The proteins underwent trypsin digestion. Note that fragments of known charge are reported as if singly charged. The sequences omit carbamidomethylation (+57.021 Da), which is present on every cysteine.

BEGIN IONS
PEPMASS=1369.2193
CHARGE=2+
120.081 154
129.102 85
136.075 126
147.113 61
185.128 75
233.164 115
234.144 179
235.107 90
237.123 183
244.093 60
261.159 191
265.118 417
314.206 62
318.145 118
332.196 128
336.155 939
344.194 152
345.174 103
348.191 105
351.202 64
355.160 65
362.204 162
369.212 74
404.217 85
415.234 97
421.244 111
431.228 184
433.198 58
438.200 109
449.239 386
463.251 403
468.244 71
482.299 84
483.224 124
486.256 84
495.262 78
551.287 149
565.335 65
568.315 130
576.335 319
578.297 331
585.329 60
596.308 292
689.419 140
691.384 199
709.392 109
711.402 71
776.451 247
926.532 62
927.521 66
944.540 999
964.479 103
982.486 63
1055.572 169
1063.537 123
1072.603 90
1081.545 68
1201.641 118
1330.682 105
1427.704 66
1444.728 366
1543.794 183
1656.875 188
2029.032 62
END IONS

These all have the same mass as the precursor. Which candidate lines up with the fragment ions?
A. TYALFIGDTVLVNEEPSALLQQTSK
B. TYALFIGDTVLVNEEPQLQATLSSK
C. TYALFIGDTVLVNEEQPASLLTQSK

C, that is, TYALFIGDTVLVNEEQPASLLTQSK. Totals of matched b and y ions: 17 for A, 16 for B and 22 for C.

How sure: 0.99
Peak annotations: 120.081: imm. F; 129.102: y1-H2O; 136.075: imm. Y; 147.113: y1; 185.128: internal AL; 233.164: internal LF-CO; 234.144: y2; 235.107: internal YA; 237.123: a2; 244.093: internal NE; 261.159: internal LF; 265.118: b2; 314.206: internal TVL; 318.145: b3-H2O; 332.196: internal ALF; 336.155: b3; 344.194: y3-H2O; 345.174: y3-NH3; 348.191: internal YAL; 355.160: internal EQP; 362.204: y3; 369.212: internal PASL; 421.244: a4; 431.228: b4-H2O; 449.239: b4; 463.251: y4; 482.299: internal PASLL; 495.262: internal YALF; 568.315: a5; 576.335: y5; 578.297: b5-H2O; 596.308: b5; 689.419: y6; 691.384: b6-H2O; 709.392: b6; 776.451: y7; 926.532: y9-H2O; 927.521: y9-NH3; 944.540: y9; 964.479: b9-H2O; 982.486: b9; 1055.572: y10-NH3; 1063.537: b10-H2O; 1072.603: y10; 1081.545: b10; 1201.641: y11; 1330.682: y12; 1427.704: y13-NH3; 1444.728: y13; 1543.794: y14; 1656.875: y15; 2029.032: y19